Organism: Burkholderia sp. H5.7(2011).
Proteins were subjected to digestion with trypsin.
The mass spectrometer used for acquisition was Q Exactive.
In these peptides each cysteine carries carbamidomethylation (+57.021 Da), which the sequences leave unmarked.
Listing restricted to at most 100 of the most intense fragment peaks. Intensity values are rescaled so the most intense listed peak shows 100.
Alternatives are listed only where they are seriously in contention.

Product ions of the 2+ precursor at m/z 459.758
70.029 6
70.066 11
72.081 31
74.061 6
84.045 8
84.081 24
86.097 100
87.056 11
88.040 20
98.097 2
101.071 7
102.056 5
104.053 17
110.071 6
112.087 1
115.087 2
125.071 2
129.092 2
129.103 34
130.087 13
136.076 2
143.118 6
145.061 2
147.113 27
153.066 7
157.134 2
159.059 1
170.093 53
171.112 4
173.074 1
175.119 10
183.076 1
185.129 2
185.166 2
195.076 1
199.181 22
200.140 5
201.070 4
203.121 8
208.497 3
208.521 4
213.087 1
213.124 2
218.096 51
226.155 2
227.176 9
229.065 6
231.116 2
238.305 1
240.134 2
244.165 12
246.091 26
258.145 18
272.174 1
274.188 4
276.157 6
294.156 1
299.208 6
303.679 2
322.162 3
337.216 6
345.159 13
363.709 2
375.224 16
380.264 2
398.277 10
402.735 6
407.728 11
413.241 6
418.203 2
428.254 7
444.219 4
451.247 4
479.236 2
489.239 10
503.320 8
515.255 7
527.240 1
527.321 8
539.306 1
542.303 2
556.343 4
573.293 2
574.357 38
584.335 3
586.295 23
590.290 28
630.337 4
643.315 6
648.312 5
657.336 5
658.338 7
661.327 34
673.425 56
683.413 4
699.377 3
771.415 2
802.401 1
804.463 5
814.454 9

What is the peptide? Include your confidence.
NMVAKVEK
Estimated confidence: firm, 99%

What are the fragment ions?
72.081 imm(V), 84.045 imm(E-H2O), 84.081 imm(K-NH3), 87.056 a1, 102.056 imm(E), 104.053 imm(M), 129.103 y1-H2O, 130.087 y1-NH3, 147.113 y1, 218.096 a2, 229.065 b2-NH3, 246.091 b2, 258.145 y2-H2O, 276.157 y2, 299.208 internal VAK, 337.216 y6++, 345.159 b3, 375.224 y3, 398.277 internal VAKV, 402.735 y7++, 428.254 internal AKVE, 451.247 parent-NH3++, 503.320 y4, 556.343 y5-H2O, 574.357 y5, 673.425 y6, 804.463 y7
Probably co-isolated: SGLATANER, charge 2, m/z 459.74; its peaks: 145.061 b2, 175.119 y1, 418.203 y3, 489.239 y4, 590.290 y5, 661.327 y6